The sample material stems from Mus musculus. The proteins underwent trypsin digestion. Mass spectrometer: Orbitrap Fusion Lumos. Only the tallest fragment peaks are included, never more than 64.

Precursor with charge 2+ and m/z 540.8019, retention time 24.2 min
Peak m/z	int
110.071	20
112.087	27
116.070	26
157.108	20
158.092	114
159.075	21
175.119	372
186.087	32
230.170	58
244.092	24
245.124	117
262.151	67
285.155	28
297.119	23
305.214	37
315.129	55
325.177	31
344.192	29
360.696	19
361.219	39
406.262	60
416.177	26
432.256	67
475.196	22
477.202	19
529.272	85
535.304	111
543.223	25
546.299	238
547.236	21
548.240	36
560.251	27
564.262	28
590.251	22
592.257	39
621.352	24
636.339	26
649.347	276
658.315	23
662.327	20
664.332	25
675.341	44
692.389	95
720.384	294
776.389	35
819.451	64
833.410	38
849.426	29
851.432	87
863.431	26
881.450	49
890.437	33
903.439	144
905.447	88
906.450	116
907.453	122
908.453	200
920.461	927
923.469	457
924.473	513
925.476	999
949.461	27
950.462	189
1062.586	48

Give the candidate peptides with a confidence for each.
1. [TMTpro]-TENAVSR | high, 99%

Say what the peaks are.
Imm-R-NH3 = 112.087; y1-H2O = 157.108; y1-NH3 = 158.092; y1 = 175.119; y2-NH3 = 245.124; y2 = 262.151; int. NAV = 285.155; int. ENA-H2O = 297.119; tag ion = 305.214; int. ENA = 315.129; y3-NH3 = 344.192; y3 = 361.219; b1 = 406.262; y4 = 432.256; y5-NH3 = 529.272; b2 = 535.304; y5 = 546.299; a3 = 621.352; b3 = 649.347; y6-NH3 = 658.315; y6 = 675.341; a4 = 692.389; b4 = 720.384; b5 = 819.451

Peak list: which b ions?
b1, b2, b3, b4 and b5.

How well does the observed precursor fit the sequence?
theoretical_mz=540.8021; error=-0.3 ppm.